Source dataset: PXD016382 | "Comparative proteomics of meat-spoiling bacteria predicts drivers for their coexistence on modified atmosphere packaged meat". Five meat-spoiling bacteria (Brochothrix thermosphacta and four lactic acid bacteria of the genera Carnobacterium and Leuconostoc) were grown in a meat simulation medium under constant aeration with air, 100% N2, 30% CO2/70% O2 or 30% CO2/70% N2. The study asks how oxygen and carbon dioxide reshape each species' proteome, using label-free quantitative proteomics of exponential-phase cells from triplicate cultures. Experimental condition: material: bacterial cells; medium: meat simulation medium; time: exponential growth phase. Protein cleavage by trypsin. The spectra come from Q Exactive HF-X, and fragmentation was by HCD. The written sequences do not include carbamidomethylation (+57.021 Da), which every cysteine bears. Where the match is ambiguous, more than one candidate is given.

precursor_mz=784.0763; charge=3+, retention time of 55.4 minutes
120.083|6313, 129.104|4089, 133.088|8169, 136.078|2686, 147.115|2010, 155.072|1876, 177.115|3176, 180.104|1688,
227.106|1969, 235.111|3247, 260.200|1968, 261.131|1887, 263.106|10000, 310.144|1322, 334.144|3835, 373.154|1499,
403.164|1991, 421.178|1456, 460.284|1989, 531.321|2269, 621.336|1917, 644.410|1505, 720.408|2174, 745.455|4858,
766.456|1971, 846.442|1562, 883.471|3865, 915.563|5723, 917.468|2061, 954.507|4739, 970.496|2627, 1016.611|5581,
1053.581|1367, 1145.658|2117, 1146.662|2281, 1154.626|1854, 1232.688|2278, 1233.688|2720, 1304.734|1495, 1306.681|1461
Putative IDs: {"IKDIEENQPETVAYVTELMK": "90%"}
Molecular formula: C103H168N24O36S | Calculated mass: 2349.1774 Da | Precursor mass error: +12.6 ppm | Cleavages seen: 8 of 19 | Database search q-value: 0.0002 | Organism: Carnobacterium maltaromaticum
Peak identities: y1-18 at 129.104, imm. Y at 136.078, y1 at 147.115, y2-17 at 261.131, y5 at 621.336, y6 at 720.408, y7 at 883.471, y8 at 954.507, b8 at 970.496, y9 at 1053.581, y10 at 1154.626